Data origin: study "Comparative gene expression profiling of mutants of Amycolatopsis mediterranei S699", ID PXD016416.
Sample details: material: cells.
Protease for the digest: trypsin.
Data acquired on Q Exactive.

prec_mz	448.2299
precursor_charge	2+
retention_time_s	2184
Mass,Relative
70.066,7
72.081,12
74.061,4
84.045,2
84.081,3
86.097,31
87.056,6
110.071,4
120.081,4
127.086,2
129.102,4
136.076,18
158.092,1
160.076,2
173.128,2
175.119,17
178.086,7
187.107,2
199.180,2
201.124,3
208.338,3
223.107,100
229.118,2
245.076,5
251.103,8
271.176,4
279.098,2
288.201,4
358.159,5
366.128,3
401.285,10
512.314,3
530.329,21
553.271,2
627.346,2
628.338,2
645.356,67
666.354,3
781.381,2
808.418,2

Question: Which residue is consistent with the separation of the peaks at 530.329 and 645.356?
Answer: That is a gap of 115.027, so it matches aspartate (D) (residue mass 115.027).

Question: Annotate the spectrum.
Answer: y1 +R (175.119) | y2 +L (288.201) | y3 +L (401.285) | y4 +E (530.329) | y5 +D (645.356) | y6 +Y (808.418) | b2 +SY (251.103) | b3 +D (366.128) | y1-NH3 (158.092) | y2-NH3 (271.176) | y4-H2O (512.314) | y5-H2O (627.346) | a2 (223.107) | int(DE) (245.076) | int(YD) (279.098) | int(DEL) (358.159) | imm E-H2O (84.045) | imm L/I (86.097) | imm Y (136.076)

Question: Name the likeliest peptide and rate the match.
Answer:
1. SYDELLR, 0.99

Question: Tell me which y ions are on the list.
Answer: y1, y2, y3, y4, y5 and y6.

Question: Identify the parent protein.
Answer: Glycosyl transferase (RAM_38015, A0A9R0P4E5), residues 323 to 329.